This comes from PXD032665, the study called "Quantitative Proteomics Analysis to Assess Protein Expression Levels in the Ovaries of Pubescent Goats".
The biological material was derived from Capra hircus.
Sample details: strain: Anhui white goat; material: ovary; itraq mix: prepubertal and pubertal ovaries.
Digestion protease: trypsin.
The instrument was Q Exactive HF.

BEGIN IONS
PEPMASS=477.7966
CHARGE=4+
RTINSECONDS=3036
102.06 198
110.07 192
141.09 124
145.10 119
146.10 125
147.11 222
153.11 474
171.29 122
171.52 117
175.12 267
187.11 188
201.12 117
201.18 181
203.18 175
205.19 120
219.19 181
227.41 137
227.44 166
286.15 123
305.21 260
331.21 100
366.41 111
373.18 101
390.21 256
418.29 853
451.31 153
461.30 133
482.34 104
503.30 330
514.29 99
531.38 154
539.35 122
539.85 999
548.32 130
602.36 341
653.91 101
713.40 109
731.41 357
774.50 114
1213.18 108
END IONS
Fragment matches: 175.12 -> y1, 390.21 -> y3, 503.30 -> y4, 602.36 -> y5, 731.41 -> y6, 418.29 -> b1, 531.38 -> b2, 482.34 -> b3++, 539.85 -> b4++, 653.91 -> b6++, 286.15 -> y2-NH3, 373.18 -> y3-NH3, 713.40 -> y6-H2O, 201.12 -> internal-LS, 102.06 -> Imm-E
Top candidate: [+304.2054]-LLK[+304.2054]DVEVLSQR
Assignment confidence: secure
Modified residues: an iTRAQ 8-plex tag on the N-terminus and an iTRAQ 8-plex tag on K3; Chemical formula: C71[13C]14H150N22[15N]2O24; Error: -4.8 ppm; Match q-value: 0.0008; Precursor neutral mass: 1907.157 Da; Stretches of unproven order: S9-Q10